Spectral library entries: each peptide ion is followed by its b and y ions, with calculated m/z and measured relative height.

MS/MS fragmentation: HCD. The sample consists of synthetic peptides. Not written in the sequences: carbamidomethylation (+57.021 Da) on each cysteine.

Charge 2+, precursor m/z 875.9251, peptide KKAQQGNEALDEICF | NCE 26
257.197 2 b2
326.117 100 y2
328.234 3 b3
439.201 15 y3
456.293 4 b4
534.793 3 b10^2
568.244 3 y4
584.352 8 b5
592.307 13 b11^2
656.828 52 b12^2
683.271 5 y5
713.370 63 b13^2
755.416 2 b7
793.386 67 b14^2
796.355 3 y6
884.458 9 b8
955.496 9 b9
1068.580 17 b10
1183.607 10 b11
1312.649 12 b12
1425.733 19 b13

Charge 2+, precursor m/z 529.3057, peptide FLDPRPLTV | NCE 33
118.086 2 y1
219.134 3 y2
261.160 8 b2
341.716 1 y6^2
363.700 1 b6^2
376.187 4 b3
429.271 2 y4
470.766 1 b8^2
585.372 1 y5
629.341 1 b5
682.425 100 y6
797.452 6 y7
839.477 1 b7
910.536 2 y8
940.525 1 b8

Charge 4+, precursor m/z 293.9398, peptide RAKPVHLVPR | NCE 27
175.119 35 y1
228.146 18 b2
272.172 100 y2
273.173 20 y7^3
311.195 25 y5^2
345.214 79 b6^2
371.240 21 y3
401.756 15 b7^2
484.324 20 y4
621.383 11 y5

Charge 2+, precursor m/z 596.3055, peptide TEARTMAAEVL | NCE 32
132.102 22 y1
231.098 4 b2
231.170 12 y2
381.184 3 b7^2
416.703 8 b8^2
458.236 3 b4
481.224 3 b9^2
690.324 3 b6
761.361 10 b7
832.398 36 b8
961.441 100 b9
1060.509 14 b10

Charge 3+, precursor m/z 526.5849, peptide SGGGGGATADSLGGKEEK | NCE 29
145.061 68 b2
147.113 11 y1
202.082 23 b3
259.104 13 b4
276.155 10 y2
316.125 6 b5
405.198 3 y3
424.230 6 y8^2
444.184 3 b7
481.743 4 y9^2
517.262 12 y10^2
567.786 34 y11^2
590.314 4 y5
603.304 15 y12^2
631.815 25 y13^2
647.336 24 y6
660.326 39 y14^2
688.836 46 y15^2
717.347 100 y16^2
745.858 32 y17^2
760.420 6 y7
847.452 11 y8
962.479 12 y9
1033.516 10 y10
1134.564 5 y11

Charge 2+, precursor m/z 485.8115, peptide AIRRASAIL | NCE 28
132.102 47 y1
185.128 6 b2
245.186 31 y2
249.169 10 b4^2
284.688 11 b5^2
328.204 15 b6^2
363.722 36 b7^2
420.264 100 b8^2
450.293 6 y8^2
630.393 13 y6

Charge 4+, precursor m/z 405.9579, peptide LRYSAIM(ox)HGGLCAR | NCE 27
175.119 31 y1
203.597 14 y3^2
246.156 46 y2
260.648 8 b4^2
270.192 29 b2
296.166 3 b5^2
344.169 10 y9^3
349.180 3 b9^3
368.187 5 b10^3
385.690 73 y7^2
406.187 83 y3
433.256 20 b3
459.208 100 y8^2
494.755 10 b8^2
503.247 26 y13^3
515.750 66 y9^2
519.271 36 y4
520.288 78 b4
523.266 24 b9^2
551.268 53 y10^2
551.777 98 b10^2
576.292 26 y5
591.325 88 b5
594.784 12 y11^2
608.319 16 b11^2
633.314 87 y6
704.409 9 b6
770.373 48 y7
851.444 5 b7
917.408 4 y8

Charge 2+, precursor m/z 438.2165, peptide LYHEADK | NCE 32
147.113 31 y1
262.140 15 y2
277.155 5 b2
300.143 79 y5^2
333.177 31 y3
381.674 49 y6^2
414.214 19 b3
462.219 47 y4
543.256 4 b4
599.278 100 y5
729.320 5 b6
762.342 42 y6

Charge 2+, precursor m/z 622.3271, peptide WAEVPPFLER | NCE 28
175.119 2 y1
258.124 25 b2
304.162 1 y2
331.187 1 y5^2
379.713 21 y6^2
387.166 47 b3
417.246 1 y3
429.248 1 y7^2
486.235 11 b4
564.314 1 y4
583.287 1 b5
661.367 5 y5
758.420 100 y6
827.409 1 b7
857.488 11 y7
940.493 1 b8
986.531 19 y8
1057.568 8 y9